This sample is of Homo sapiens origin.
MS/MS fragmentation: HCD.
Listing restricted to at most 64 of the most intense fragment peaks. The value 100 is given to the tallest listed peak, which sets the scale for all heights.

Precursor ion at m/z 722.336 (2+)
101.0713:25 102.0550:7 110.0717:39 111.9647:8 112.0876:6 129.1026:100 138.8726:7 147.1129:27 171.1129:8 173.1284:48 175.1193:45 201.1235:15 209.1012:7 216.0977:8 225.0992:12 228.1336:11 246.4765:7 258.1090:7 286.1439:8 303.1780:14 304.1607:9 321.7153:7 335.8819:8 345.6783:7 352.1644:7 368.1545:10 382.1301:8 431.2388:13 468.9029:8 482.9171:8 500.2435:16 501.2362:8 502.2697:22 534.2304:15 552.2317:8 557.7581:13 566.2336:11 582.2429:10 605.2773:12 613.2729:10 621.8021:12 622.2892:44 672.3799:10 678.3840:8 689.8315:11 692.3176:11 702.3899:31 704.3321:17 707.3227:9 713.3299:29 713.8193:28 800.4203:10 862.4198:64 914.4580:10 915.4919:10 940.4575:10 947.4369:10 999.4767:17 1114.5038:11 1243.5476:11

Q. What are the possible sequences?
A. SIEDHC(cam)SIAQQR (secure, 99%)

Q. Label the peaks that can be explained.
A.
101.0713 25 imm(Q)
102.0550 7 imm(E)
110.0717 39 imm(H)
111.9647 8 ?
112.0876 6 imm(R-NH3)
129.1026 100 ?
138.8726 7 ?
147.1129 27 ?
171.1129 8 ?
173.1284 48 a2
175.1193 45 y1
201.1235 15 b2
209.1012 7 ?
216.0977 8 ?
225.0992 12 ?
228.1336 11 ?
246.4765 7 ?
258.1090 7 ?
286.1439 8 ?
303.1780 14 y2
304.1607 9 ?
321.7153 7 ?
335.8819 8 ?
345.6783 7 ?
352.1644 7 ?
368.1545 10 ?
382.1301 8 ?
431.2388 13 y3
468.9029 8 ?
482.9171 8 ?
500.2435 16 y8++
501.2362 8 ?
502.2697 22 y4
534.2304 15 ?
552.2317 8 ?
557.7581 13 y9++
566.2336 11 ?
582.2429 10 ?
605.2773 12 ?
613.2729 10 y10-H2O++
621.8021 12 ?
622.2892 44 ?
672.3799 10 ?
678.3840 8 ?
689.8315 11 ?
692.3176 11 ?
702.3899 31 y6
704.3321 17 ?
707.3227 9 ?
713.3299 29 parent-H2O++
713.8193 28 parent-NH3++
800.4203 10 ?
862.4198 64 y7
914.4580 10 ?
915.4919 10 ?
940.4575 10 ?
947.4369 10 ?
999.4767 17 y8
1114.5038 11 y9
1243.5476 11 y10

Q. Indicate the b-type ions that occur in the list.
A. b2.

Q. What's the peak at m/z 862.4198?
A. m/z 862.4198 is y7: the last 7 residues (CSIAQQR), charge 1+.